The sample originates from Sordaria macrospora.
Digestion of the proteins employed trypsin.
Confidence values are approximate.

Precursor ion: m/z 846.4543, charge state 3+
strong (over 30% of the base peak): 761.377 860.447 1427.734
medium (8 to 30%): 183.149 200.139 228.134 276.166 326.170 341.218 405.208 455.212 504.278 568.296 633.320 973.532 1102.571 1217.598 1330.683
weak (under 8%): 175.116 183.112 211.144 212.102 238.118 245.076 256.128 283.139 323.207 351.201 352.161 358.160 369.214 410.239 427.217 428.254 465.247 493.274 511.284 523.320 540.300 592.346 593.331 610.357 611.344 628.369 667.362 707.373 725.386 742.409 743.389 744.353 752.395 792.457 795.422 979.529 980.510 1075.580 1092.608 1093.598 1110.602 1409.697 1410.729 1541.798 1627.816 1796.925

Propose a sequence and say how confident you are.
NLLSTVNPASIPIDELVQEVETR 99%

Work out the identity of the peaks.
276.166 [y2], 405.208 [y3], 504.278 [y4], 633.320 [y5], 761.377 [y6], 860.447 [y7], 973.532 [y8], 1102.571 [y9], 1217.598 [y10], 1330.683 [y11], 1427.734 [y12], 228.134 [b2], 341.218 [b3], 428.254 [b4], 628.369 [b6], 742.409 [b7], 744.353 [y6-NH3], 323.207 [b3-H2O], 410.239 [b4-H2O], 511.284 [b5-H2O], 610.357 [b6-H2O], 611.344 [b6-NH3], 725.386 [b7-NH3], 979.529 [b10-H2O], 980.510 [b10-NH3], 1092.608 [b11-H2O], 1093.598 [b11-NH3], 200.139 [a2], 183.149 [internal IP-CO], 211.144 [internal IP], 212.102 [internal NP], 238.118 [internal PAS-H2O], 245.076 [internal DE], 256.128 [internal PAS], 283.139 [internal NPA], 326.170 [internal PID], 358.160 [internal IDE], 369.214 [internal PASI], 455.212 [internal PIDE], 568.296 [internal PIDEL], 667.362 [internal PIDELV]